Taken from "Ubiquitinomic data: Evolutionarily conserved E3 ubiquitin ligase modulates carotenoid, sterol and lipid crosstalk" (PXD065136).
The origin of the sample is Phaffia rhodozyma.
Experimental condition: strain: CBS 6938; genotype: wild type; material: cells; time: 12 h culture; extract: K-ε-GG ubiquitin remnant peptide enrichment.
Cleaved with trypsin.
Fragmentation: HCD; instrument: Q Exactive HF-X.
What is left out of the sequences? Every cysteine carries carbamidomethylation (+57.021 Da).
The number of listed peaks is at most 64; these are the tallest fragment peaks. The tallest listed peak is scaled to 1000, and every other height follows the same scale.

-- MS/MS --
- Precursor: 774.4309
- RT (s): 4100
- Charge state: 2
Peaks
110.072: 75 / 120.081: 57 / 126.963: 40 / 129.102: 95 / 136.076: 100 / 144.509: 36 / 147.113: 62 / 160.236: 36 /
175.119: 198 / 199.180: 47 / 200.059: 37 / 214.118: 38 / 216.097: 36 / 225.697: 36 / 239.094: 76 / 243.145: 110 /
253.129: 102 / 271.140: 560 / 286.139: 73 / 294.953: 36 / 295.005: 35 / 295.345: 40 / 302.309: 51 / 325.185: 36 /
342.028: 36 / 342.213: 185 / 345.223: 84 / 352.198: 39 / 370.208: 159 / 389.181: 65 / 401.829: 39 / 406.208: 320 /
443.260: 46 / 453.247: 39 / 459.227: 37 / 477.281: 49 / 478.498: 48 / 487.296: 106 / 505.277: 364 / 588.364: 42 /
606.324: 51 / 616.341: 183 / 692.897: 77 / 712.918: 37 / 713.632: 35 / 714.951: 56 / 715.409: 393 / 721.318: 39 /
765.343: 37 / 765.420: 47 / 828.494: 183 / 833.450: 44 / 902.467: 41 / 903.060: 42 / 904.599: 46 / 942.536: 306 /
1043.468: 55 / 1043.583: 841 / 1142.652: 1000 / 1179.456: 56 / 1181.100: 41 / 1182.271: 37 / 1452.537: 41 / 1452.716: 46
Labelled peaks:
* 175.119 = y(1)
* 345.223 = y(3)
* 487.296 = y(5)
* 616.341 = y(6)
* 715.409 = y(7)
* 828.494 = y(8)
* 942.536 = y(9)
* 1043.583 = y(10)
* 1142.652 = y(11)
* 692.897 = y(12)²⁺
* 406.208 = b(2)
* 505.277 = b(3)
* 606.324 = b(4)
* 833.450 = b(6)
* 389.181 = b(2)-NH3
* 477.281 = a(3)
* 765.420 = prec-H2O²⁺
* 214.118 = int AAA
* 216.097 = int TN
* 342.213 = int K[+114.0429]V
* 443.260 = int K[+114.0429]VT
* 136.076 = imm(Y)
Assignment: YK[+114.0429]VTNIVEAAAVR (very high)
PTMs: a diglycine remnant of ubiquitin on K2
Elemental formula: C68H114N20O21
Cleavages seen: 10 of 12
Protein match: 40S ribosomal protein S26 (A0A0F7SNC7)
Protein positions: 73-85
Taxon: Phaffia rhodozyma
Neutral mass: 1546.847 Da
Residues whose order the peaks leave open: A11-V12